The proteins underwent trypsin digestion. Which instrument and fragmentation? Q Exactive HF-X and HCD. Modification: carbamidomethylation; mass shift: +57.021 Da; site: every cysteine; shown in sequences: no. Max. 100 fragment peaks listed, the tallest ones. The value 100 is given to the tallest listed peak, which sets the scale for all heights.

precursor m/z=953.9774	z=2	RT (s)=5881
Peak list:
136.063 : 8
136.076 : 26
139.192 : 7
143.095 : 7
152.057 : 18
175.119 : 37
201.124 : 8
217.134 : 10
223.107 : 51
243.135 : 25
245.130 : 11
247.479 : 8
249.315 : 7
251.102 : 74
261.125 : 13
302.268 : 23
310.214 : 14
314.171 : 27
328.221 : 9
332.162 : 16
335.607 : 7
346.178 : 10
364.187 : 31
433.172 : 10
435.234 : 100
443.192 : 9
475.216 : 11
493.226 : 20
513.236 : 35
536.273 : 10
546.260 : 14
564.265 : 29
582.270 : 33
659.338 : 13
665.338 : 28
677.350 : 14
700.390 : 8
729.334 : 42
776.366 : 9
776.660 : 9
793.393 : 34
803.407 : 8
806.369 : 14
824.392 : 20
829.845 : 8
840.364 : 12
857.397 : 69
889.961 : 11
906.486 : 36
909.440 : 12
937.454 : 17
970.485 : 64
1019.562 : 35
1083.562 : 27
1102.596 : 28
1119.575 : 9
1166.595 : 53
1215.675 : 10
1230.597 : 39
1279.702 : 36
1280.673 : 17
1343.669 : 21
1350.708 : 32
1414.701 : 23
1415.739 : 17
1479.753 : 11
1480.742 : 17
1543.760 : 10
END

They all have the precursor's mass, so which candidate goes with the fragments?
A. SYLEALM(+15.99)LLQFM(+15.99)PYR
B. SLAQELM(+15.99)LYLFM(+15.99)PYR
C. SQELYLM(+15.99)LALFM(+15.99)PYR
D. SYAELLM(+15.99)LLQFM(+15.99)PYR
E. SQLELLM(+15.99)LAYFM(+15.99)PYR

Option A. Number of matched b and y ions: 18 for A, 5 for B, 4 for C, 14 for D and 4 for E.

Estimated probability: 0.99
Peak identities: 175.12 is y1, 435.23 is y3, 582.27 is y4, 729.33 is y5, 857.40 is y6, 970.49 is y7, 1083.56 is y8, 1230.60 is y9, 1343.67 is y10, 1414.70 is y11, 1543.76 is y12, 251.10 is b2, 364.19 is b3, 493.23 is b4, 564.27 is b5, 677.35 is b6, 824.39 is b7, 937.45 is b8, 665.34 is y5-CH4SO, 793.39 is y6-CH4SO, 840.36 is y6-NH3, 906.49 is y7-CH4SO, 1019.56 is y8-CH4SO, 1166.60 is y9-CH4SO, 1479.75 is y12-CH4SO, 346.18 is b3-H2O, 475.22 is b4-H2O, 546.26 is b5-H2O, 659.34 is b6-H2O, 806.37 is b7-H2O, 223.11 is a2, 536.27 is a5, 243.14 is internal LE, 261.13 is internal LM(+15.99), 314.17 is internal LEA, 332.16 is internal ALM(+15.99), 136.08 is imm(Y)